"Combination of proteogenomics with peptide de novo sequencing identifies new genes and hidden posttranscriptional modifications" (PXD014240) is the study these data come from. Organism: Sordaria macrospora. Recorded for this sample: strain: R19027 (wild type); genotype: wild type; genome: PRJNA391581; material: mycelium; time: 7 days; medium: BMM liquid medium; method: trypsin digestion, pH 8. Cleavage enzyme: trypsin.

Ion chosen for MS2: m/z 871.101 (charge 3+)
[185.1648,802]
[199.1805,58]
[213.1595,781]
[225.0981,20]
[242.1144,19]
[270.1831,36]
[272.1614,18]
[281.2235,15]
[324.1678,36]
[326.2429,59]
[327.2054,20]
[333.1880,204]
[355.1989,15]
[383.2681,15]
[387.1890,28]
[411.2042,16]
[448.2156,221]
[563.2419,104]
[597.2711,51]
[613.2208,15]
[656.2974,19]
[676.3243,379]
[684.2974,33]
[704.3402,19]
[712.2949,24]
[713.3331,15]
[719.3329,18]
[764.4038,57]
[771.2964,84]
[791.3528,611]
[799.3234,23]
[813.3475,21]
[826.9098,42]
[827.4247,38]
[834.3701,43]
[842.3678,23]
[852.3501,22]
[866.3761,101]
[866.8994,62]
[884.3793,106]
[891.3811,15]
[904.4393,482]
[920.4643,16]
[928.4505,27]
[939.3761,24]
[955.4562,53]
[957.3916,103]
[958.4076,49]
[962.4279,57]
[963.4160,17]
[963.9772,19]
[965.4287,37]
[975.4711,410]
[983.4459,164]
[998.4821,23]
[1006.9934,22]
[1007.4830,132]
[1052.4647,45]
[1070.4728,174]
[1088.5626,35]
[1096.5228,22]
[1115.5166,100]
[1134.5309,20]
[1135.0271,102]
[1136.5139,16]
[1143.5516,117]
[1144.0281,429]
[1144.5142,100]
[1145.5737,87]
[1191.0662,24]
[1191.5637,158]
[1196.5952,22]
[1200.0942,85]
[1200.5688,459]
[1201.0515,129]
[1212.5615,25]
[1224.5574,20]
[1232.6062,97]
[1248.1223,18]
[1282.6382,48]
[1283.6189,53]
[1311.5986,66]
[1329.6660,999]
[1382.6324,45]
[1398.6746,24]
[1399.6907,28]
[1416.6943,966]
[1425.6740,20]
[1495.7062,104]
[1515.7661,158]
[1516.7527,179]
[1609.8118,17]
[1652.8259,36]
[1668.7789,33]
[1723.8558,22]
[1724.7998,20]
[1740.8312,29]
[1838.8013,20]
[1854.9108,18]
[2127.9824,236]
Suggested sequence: VLLGTDSADSHVSPSGLAIDLDDSAR
Confidence in the match: almost certain
Theoretical neutral mass: 2610.2773 Da; Matched intensity: 65%; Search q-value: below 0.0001; Source protein: threonine--tRNA ligase (SMACR_02860, A0A8S8ZW94); Protein's organism: Sordaria macrospora; Measured neutral mass: 2610.281 Da
What each peak is: a2 at 185.1648, b2 at 213.1595, int(SH) at 225.0981, int(PSG) at 242.1144, int(LGT) at 272.1614, int(SHV) at 324.1678, b3 at 326.2429, y3 at 333.1880, int(PSGL) at 355.1989, b4 at 383.2681, int(LGTD) at 387.1890, y4 at 448.2156, y5 at 563.2419, y6 at 676.3243, y7 at 791.3528, y16²⁺ at 826.9098, y8 at 904.4393, y9 at 975.4711, y20-NH3²⁺ at 998.4821, y20²⁺ at 1006.9934, y10 at 1088.5626, b11 at 1096.5228, y23-H2O²⁺ at 1134.5309, y23-NH3²⁺ at 1135.0271, y11 at 1145.5737, y24-H2O²⁺ at 1191.0662, y24-NH3²⁺ at 1191.5637, y12 at 1232.6062, b13 at 1282.6382, y13 at 1329.6660, y14-H2O at 1398.6746, y14-NH3 at 1399.6907, y14 at 1416.6943, y15 at 1515.7661, y16 at 1652.8259, y18 at 1854.9108, y21 at 2127.9824